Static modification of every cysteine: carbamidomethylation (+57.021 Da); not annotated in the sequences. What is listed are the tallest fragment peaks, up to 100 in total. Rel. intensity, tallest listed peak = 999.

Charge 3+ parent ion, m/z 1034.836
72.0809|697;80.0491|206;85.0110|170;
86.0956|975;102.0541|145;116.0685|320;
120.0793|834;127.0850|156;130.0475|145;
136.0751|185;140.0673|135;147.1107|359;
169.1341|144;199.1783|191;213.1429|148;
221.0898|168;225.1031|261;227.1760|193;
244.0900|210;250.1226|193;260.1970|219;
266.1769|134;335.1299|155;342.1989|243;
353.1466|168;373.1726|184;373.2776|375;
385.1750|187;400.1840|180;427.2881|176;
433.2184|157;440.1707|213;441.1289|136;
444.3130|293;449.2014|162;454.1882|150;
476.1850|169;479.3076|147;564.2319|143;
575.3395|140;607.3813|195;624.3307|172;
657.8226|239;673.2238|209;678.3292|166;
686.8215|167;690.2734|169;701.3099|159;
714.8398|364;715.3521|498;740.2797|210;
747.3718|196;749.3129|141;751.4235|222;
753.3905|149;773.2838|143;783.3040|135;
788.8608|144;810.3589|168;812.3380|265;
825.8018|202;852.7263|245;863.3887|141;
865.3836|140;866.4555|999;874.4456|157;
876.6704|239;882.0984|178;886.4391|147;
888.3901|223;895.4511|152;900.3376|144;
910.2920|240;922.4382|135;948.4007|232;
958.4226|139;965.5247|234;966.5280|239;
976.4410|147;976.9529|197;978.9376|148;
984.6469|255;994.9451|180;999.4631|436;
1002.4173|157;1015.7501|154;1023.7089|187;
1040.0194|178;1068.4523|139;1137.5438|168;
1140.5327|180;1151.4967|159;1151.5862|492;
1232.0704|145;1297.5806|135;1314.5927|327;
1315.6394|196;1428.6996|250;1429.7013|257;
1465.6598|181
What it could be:
  LIDLGEGDDASVEGGFVNYGEVDGSYALIK, probability 0.99
Mods: none
Chemical formula: C137H208N32O50
Calculated monoisotopic mass: 3101.4717 Da
Explained intensity: 44%
Backbone bonds with an ion: 15 of 29
From protein: Large ribosomal subunit protein uL3 (rplC, I3R7Q9)
Location: 270-299
Protein's organism: Haloferax mediterranei
Precursor neutral mass: 3101.486 Da
Stretches of unproven order: L4-A10, S11-E13, G14-V17, G20-E21, G24-S25
Assignments: 866.4555 [y8], 86.0956 [immonium L/I], 120.0793 [immonium F], 72.0809 [immonium V], 1151.5862 [y11], 999.4631 [b10], 373.2776 [y3], 714.8398 [y13^2+], 147.1107 [y1], 1314.5927 [b13], 444.3130 [y4], 1429.7013 [y13 M+1], 1428.6996 [y13], 342.1989 [b3], 657.8226 [y12^2+], 966.5280 [y9 M+1], 965.5247 [y9], 751.4235 [y7], 260.1970 [y2], 244.0900 [internal GEG], 607.3813 [y5], 227.1760 [b2], 199.1783 [a2], 136.0751 [immonium Y], 427.2881 [y4-NH3], 449.2014 [internal YGEV], 335.1299 [internal NYG], 886.4391 [y17-NH3^2+], 102.0541 [immonium E]

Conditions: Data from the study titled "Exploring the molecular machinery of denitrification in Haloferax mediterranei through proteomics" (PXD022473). Organism of origin: Haloferax mediterranei ATCC 33500. The peptides result from digestion with trypsin. Fragmentation used: CID.